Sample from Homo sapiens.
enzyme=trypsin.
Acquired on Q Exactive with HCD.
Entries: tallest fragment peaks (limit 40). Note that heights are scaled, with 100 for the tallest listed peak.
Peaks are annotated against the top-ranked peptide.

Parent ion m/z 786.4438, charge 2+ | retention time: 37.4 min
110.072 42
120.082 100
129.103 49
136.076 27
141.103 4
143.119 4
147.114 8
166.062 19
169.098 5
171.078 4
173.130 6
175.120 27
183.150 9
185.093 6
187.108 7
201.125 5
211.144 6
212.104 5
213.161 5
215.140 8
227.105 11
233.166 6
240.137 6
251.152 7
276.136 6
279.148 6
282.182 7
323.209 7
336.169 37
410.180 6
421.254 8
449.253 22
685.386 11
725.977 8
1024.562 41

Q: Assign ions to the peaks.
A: y(1) +R 175.120; y(6) 685.386; y(9) +PLE 1024.562; b(1) +[+27.9949]-H 166.062; b(2) +L 279.148; b(3) +G 336.169; b(4) +L 449.253; a(2) 251.152; int. PGG 212.104; imm. H 110.072

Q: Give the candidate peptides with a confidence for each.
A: [+27.9949]-HLGLVPLEPGGWLR
Conf.: good
Also possible: nothing close

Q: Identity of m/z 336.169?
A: m/z 336.169 represents b(3), namely the first 3 residues (HLG), charge 1+.

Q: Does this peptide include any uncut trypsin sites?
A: No, none.

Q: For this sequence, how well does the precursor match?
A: Calc. m/z 786.4383, error +7.0 ppm.